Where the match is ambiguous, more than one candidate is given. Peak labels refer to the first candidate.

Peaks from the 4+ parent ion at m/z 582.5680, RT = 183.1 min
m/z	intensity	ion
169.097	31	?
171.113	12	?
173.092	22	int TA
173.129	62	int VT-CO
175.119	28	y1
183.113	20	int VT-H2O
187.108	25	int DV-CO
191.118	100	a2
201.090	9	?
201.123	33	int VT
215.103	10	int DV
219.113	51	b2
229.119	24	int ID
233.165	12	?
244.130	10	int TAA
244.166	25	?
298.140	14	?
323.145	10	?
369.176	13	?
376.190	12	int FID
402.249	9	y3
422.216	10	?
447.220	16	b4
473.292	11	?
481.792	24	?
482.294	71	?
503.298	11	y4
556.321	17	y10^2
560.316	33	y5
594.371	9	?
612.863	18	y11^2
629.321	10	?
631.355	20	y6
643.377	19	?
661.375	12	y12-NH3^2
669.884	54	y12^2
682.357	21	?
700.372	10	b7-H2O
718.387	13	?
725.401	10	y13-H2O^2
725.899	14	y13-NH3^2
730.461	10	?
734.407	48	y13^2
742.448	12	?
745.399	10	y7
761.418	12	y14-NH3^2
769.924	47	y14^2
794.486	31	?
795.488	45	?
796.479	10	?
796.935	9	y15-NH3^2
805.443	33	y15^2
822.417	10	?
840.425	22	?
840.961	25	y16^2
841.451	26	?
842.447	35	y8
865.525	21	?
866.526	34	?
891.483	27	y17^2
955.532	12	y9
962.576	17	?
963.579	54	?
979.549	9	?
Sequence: AFIDVTAAAENIRLPNAGTQVR, high
Formula: C101H167N31O32; Theoretical neutral mass: 2326.2393 Da; Matched intensity: 59%; Cleavages seen: 18 of 21; Protein's organism: Homo sapiens; Stretches of unproven order: A1-F2, I3-D4, Q20-V21

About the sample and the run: Sample from Homo sapiens. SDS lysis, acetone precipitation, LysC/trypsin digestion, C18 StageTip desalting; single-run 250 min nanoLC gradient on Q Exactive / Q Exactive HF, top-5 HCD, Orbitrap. Conditions of this sample: material: cell line; strain: OVCAR5. Cleaved with trypsin. Dissociation method: HCD.